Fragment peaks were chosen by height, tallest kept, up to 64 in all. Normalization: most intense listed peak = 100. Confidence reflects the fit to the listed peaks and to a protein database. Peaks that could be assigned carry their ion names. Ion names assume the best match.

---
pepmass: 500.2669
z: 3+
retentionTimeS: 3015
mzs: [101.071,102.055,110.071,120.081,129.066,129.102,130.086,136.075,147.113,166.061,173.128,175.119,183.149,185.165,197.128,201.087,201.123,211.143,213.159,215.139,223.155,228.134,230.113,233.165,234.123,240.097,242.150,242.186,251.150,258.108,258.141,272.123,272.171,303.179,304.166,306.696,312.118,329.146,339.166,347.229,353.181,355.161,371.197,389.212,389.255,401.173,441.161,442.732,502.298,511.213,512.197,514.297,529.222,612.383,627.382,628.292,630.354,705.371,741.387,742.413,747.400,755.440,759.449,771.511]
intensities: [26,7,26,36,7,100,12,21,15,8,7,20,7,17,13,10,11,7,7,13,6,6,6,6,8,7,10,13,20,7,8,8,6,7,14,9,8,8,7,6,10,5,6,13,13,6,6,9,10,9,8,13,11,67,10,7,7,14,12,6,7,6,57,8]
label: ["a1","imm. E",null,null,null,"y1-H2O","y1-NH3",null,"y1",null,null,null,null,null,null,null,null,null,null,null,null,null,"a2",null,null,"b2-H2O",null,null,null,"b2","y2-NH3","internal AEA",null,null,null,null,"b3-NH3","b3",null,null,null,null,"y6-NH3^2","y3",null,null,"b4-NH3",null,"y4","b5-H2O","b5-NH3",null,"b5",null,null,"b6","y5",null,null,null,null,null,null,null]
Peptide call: QEAEAVLQQLNQK (0.99)
Molecular formula: C63H107N19O23
Share of listed intensity explained: 34%
Bond coverage: 8 of 12
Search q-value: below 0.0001
Source protein: Elongation factor 1-gamma (eEF1gamma, Q9NJH0)
Protein's organism: Drosophila melanogaster

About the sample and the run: The analysed material came from Drosophila melanogaster. Peptides were produced with trypsin as the protease. For these measurements the instrument was Q Exactive and fragmentation was done by HCD.